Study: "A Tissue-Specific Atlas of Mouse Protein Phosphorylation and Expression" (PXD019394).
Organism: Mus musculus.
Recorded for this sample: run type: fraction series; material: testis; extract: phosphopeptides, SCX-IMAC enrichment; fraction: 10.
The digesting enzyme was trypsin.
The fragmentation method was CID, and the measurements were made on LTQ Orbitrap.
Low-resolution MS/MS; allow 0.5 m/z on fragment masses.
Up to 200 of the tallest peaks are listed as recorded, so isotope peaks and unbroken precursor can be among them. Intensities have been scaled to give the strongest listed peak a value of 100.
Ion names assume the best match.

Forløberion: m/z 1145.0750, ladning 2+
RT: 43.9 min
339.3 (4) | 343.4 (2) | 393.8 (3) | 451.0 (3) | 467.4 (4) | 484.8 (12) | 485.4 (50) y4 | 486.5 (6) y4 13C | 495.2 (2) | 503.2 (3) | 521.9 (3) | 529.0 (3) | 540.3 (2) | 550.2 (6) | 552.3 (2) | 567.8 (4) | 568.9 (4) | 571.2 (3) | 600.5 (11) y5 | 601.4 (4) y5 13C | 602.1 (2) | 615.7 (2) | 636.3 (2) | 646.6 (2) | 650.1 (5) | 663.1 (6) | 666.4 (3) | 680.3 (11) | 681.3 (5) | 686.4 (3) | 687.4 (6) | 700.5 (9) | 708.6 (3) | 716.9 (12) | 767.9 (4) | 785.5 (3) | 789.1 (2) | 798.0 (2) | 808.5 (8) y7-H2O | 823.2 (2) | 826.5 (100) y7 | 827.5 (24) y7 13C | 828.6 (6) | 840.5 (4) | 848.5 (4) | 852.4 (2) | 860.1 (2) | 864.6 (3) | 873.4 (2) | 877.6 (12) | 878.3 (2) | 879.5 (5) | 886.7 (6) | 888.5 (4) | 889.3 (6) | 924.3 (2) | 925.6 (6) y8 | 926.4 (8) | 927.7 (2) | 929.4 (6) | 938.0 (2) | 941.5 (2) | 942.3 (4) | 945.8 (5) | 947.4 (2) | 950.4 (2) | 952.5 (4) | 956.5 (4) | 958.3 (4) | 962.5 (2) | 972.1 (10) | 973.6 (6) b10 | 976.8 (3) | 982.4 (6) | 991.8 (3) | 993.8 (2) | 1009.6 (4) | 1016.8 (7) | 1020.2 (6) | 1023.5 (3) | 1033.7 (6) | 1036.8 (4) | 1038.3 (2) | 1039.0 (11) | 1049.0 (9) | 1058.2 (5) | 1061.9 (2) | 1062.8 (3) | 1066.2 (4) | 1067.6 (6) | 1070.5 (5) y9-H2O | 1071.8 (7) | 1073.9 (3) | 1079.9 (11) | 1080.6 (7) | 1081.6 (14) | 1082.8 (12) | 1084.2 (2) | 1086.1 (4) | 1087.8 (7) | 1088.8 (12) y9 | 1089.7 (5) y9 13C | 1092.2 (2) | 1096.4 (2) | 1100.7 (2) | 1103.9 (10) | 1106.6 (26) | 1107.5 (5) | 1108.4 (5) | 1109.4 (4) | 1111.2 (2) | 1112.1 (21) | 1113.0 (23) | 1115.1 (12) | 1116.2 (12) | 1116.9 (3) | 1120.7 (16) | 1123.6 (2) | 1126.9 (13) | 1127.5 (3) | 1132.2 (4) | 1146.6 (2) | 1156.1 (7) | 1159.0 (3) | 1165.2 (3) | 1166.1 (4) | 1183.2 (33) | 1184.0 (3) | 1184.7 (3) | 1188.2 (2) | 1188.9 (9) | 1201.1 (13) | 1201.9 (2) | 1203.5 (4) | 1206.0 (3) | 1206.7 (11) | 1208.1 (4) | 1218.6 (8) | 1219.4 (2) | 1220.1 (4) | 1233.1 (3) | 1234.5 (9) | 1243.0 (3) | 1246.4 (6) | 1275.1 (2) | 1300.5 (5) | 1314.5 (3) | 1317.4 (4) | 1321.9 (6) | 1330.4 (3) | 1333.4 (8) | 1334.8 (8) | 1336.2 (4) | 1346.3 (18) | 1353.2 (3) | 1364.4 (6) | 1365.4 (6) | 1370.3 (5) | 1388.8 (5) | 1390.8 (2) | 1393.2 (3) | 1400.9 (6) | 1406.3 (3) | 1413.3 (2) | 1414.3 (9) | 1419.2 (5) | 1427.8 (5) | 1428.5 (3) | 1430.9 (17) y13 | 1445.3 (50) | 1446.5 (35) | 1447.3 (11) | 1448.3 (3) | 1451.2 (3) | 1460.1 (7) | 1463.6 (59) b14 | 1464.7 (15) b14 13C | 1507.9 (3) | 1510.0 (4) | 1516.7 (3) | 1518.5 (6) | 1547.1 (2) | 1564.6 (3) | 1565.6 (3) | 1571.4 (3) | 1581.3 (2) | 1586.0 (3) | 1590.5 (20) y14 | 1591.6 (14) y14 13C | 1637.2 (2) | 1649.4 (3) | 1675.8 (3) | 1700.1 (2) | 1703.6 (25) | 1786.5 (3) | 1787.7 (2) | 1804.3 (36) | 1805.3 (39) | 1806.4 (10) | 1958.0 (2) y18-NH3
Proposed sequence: EQGATVLC[Carbamidomethyl]GGEVYVPEDPKLK
ID confidence: 0.99
Modifications: carbamidomethylation on C8
Formula: C100H161N25O34S
Monoisotopic mass: 2288.1358 Da
Error: -0.2 ppm
Explained intensity: 25%
Protein match: 4-trimethylaminobutyraldehyde dehydrogenase (Aldh9a1, Q9JLJ2)
Order not fixed by the main ion series: E1-L7, E11-V12, P15-E16, P18-K21